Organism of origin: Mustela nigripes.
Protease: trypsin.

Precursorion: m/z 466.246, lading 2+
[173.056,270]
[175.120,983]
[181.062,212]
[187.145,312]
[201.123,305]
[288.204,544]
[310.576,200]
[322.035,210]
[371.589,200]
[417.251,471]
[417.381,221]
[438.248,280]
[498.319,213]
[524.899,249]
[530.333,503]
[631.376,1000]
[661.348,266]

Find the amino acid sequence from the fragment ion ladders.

At charge 2+, a precursor m/z of 466.246 gives a neutral mass of 930.477 Da.

y ladder from the C-terminus, baseline water + proton = 19.018:
y1 175.120: +156.102 = R
y2 288.204: +113.084 = L/I
y3 417.251: +129.047 = E
y4 530.333: +113.082 = L/I
y5 631.376: +101.043 = T
End of the y ladder to MH+: 300.11 = possibly H + Y, or N + W (order not shown)

Result: [300.11 Da]TLELR, incomplete where a mass is shown. Read L as L or I.

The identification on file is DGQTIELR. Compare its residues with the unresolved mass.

DGQ accounts for the 300.11 gap (calc. 300.107).
The peptide's calculated mass is 930.477 Da.

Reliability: 0.99
Fragment assignments:
175.120 y1
288.204 y2
417.251 y3
530.333 y4
631.376 y5
173.056 b2